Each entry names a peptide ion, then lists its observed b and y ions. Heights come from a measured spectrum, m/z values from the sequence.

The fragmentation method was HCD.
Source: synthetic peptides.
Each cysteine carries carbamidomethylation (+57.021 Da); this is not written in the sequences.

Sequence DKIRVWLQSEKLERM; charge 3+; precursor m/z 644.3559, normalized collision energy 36
150.058 (int. 18) y1
244.129 (int. 20) b2
257.161 (int. 5) b4++
306.159 (int. 32) y2
306.695 (int. 3) b5++
338.694 (int. 21) y5++
357.213 (int. 9) b3
399.735 (int. 32) b6++
403.215 (int. 3) y6++
435.202 (int. 37) y3
446.731 (int. 21) y7++
456.277 (int. 29) b7++
510.761 (int. 6) y8++
513.314 (int. 21) b4
520.306 (int. 16) b8++
548.286 (int. 100) y4
563.822 (int. 8) b9++
567.303 (int. 7) y9++
612.383 (int. 19) b5
628.343 (int. 4) b10++
660.342 (int. 5) y10++
676.381 (int. 75) y5
692.391 (int. 6) b11++
709.877 (int. 3) y11++
748.933 (int. 4) b12++
787.927 (int. 11) y12++
798.462 (int. 43) b6
805.424 (int. 33) y6
844.469 (int. 28) y13++
892.456 (int. 92) y7
911.546 (int. 34) b7
1020.514 (int. 29) y8
1039.605 (int. 14) b8
1126.637 (int. 3) b9
1133.598 (int. 6) y9
1255.679 (int. 5) b10

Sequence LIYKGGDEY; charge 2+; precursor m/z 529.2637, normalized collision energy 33
182.081 (int. 32) y1
227.175 (int. 20) b2
311.124 (int. 1) y2
390.239 (int. 2) b3
426.151 (int. 1) y3
472.722 (int. 1) y8++
483.172 (int. 1) y4
518.334 (int. 1) b4
540.194 (int. 6) y5
575.355 (int. 1) b5
632.377 (int. 2) b6
668.289 (int. 21) y6
747.404 (int. 6) b7
831.352 (int. 100) y7
876.446 (int. 6) b8
944.436 (int. 14) y8

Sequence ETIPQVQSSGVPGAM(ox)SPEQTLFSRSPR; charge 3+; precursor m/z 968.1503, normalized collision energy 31
175.119 (int. 5) y1
231.098 (int. 18) b2
272.172 (int. 7) y2
344.182 (int. 3) b3
359.204 (int. 4) y3
546.301 (int. 5) y9++
659.349 (int. 7) y11++
668.361 (int. 4) b6
702.865 (int. 5) y12++
811.901 (int. 3) y14++
840.412 (int. 5) y15++
888.939 (int. 100) y16++
938.473 (int. 7) y17++
966.983 (int. 25) y18++
1010.499 (int. 39) y19++
1054.016 (int. 62) y20++
1091.596 (int. 4) y9
1118.045 (int. 65) y21++
1167.579 (int. 53) y22++
1231.608 (int. 8) y23++
1280.135 (int. 53) y24++
1280.648 (int. 82) b13

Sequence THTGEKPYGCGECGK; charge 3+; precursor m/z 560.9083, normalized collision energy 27
147.113 (int. 6) y1
204.134 (int. 4) y2
239.114 (int. 49) b2
340.162 (int. 5) b3
364.165 (int. 6) y3
514.202 (int. 10) y9++
550.229 (int. 3) y5
578.250 (int. 5) y10++
671.282 (int. 21) y12++
721.806 (int. 100) y13++
767.281 (int. 10) y7
930.344 (int. 4) y8
1027.397 (int. 18) y9

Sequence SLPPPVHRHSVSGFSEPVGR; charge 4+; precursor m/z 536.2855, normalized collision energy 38
175.119 (int. 18) y1
201.123 (int. 18) b2
214.634 (int. 30) y4++
232.140 (int. 17) y2
331.209 (int. 22) y3
428.262 (int. 100) y4
557.304 (int. 8) y5
583.304 (int. 9) y16+++
615.655 (int. 25) y17+++
644.336 (int. 18) y6
648.006 (int. 4) y18+++
707.863 (int. 2) y13++
776.392 (int. 15) y14++
791.405 (int. 2) y7
825.927 (int. 8) y15++
848.426 (int. 6) y8
874.453 (int. 59) y16++
922.979 (int. 16) y17++
935.458 (int. 13) y9
1034.526 (int. 2) y10
1121.559 (int. 5) y11
1258.617 (int. 5) y12

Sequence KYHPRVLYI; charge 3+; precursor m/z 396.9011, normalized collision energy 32
132.102 (int. 100) y1
292.166 (int. 13) b2
295.165 (int. 18) y2
341.693 (int. 41) b5++
391.227 (int. 35) b6++
429.224 (int. 22) b3
447.769 (int. 83) b7++
529.301 (int. 19) b8++
682.378 (int. 8) b5
760.472 (int. 15) y6
781.447 (int. 12) b6
894.531 (int. 36) b7

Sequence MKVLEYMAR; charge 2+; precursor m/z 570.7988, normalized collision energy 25
175.119 (int. 5) y1
246.156 (int. 3) y2
260.143 (int. 46) b2
359.211 (int. 31) b3
377.197 (int. 5) y3
472.295 (int. 8) b4
505.279 (int. 24) y8++
540.260 (int. 22) y4
601.338 (int. 7) b5
669.302 (int. 27) y5
764.401 (int. 2) b6
782.387 (int. 67) y6
881.455 (int. 100) y7
895.442 (int. 1) b7
1009.550 (int. 5) y8

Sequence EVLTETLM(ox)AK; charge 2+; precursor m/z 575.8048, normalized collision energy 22
147.113 (int. 27) y1
218.150 (int. 13) y2
229.118 (int. 69) b2
342.202 (int. 24) b3
365.185 (int. 29) y3
405.207 (int. 20) y7++
461.749 (int. 63) y8++
572.293 (int. 32) b5
579.317 (int. 77) y5
708.360 (int. 66) y6
809.407 (int. 100) y7
922.491 (int. 68) y8

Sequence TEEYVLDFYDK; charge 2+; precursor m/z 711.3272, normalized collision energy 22
147.113 (int. 3) y1
231.098 (int. 100) b2
262.140 (int. 9) y2
360.140 (int. 54) b3
400.695 (int. 1) y6++
425.203 (int. 9) y3
450.229 (int. 1) y7++
523.203 (int. 28) b4
531.761 (int. 1) y8++
572.271 (int. 14) y4
596.282 (int. 6) y9++
622.272 (int. 20) b5
660.803 (int. 2) y10++
687.298 (int. 36) y5
735.356 (int. 7) b6
800.383 (int. 61) y6
850.383 (int. 3) b7
899.451 (int. 40) y7
997.451 (int. 2) b8
1062.514 (int. 39) y8
1160.515 (int. 1) b9
1191.557 (int. 62) y9
1275.542 (int. 1) b10
1320.599 (int. 1) y10

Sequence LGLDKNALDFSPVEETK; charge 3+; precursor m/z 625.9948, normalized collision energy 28
147.113 (int. 6) y1
171.113 (int. 15) b2
248.160 (int. 9) y2
284.197 (int. 3) b3
351.687 (int. 53) y6++
356.703 (int. 3) b7++
377.203 (int. 2) y3
395.203 (int. 15) y7++
413.245 (int. 2) b8++
468.737 (int. 3) y8++
470.759 (int. 23) b9++
506.246 (int. 12) y4
527.319 (int. 2) b5
544.293 (int. 6) b10++
587.809 (int. 8) b11++
605.314 (int. 9) y5
636.335 (int. 4) b12++
702.367 (int. 100) y6
712.399 (int. 26) b7
739.380 (int. 4) y13++
789.399 (int. 40) y7
796.894 (int. 9) y14++
825.483 (int. 11) b8
853.436 (int. 9) y15++
865.436 (int. 4) b16++
881.947 (int. 22) y16++
936.467 (int. 19) y8
940.510 (int. 28) b9
1051.494 (int. 21) y9
1087.578 (int. 6) b10
1164.578 (int. 3) y10
1174.610 (int. 6) b11

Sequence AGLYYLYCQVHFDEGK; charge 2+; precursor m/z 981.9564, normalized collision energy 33
147.113 (int. 13) y1
204.134 (int. 23) y2
242.150 (int. 83) b3
333.177 (int. 18) y3
405.213 (int. 43) b4
448.204 (int. 25) y4
560.248 (int. 8) y9++
568.277 (int. 24) b5
595.272 (int. 46) y5
641.780 (int. 6) y10++
681.361 (int. 8) b6
698.322 (int. 5) y11++
732.331 (int. 100) y6
831.400 (int. 22) y7
959.458 (int. 15) y8
1119.489 (int. 47) y9
1282.552 (int. 76) y10
1395.636 (int. 37) y11
1558.699 (int. 28) y12